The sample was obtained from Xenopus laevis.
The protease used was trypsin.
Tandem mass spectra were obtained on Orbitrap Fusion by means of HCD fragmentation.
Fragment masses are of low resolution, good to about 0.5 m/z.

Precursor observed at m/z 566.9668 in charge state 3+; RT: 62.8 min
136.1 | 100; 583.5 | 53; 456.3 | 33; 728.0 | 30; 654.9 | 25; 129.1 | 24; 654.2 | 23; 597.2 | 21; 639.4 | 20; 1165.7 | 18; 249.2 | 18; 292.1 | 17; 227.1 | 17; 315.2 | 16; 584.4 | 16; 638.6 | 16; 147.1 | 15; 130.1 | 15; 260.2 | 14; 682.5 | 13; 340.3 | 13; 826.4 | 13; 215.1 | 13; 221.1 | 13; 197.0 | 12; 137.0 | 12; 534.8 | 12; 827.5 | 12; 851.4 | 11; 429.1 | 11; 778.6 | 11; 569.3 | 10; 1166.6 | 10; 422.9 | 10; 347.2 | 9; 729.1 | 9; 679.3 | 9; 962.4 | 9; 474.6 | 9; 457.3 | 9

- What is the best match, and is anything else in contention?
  {"AGYLEPEIFHLNPAK": "almost certain, 99%"}

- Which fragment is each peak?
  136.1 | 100 imm(Y); 583.5 | 53 y10 2+; 456.3 | 33 n/a; 728.0 | 30 n/a; 654.9 | 25 n/a; 129.1 | 24 b2 or y1-H2O; 654.2 | 23 n/a; 597.2 | 21 n/a; 639.4 | 20 n/a; 1165.7 | 18 y10; 249.2 | 18 n/a; 292.1 | 17 b3; 227.1 | 17 n/a; 315.2 | 16 y3; 584.4 | 16 n/a; 638.6 | 16 n/a; 147.1 | 15 y1; 130.1 | 15 n/a; 260.2 | 14 n/a; 682.5 | 13 n/a; 340.3 | 13 y6 2+; 826.4 | 13 y7; 215.1 | 13 y4 2+; 221.1 | 13 n/a; 197.0 | 12 n/a; 137.0 | 12 n/a; 534.8 | 12 y9 2+; 827.5 | 12 n/a; 851.4 | 11 n/a; 429.1 | 11 y4; 778.6 | 11 n/a; 569.3 | 10 n/a; 1166.6 | 10 y10 isotope; 422.9 | 10 n/a; 347.2 | 9 n/a; 729.1 | 9 n/a; 679.3 | 9 y6; 962.4 | 9 n/a; 474.6 | 9 n/a; 457.3 | 9 n/a

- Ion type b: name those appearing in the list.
  b3.

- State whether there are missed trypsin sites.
  Count: 0.

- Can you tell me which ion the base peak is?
  m/z 136.1 is labelled imm(Y), which refers to the immonium ion of tyrosine.

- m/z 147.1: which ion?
  That peak, m/z 147.1, is y1: the last residue (K), charge 1+.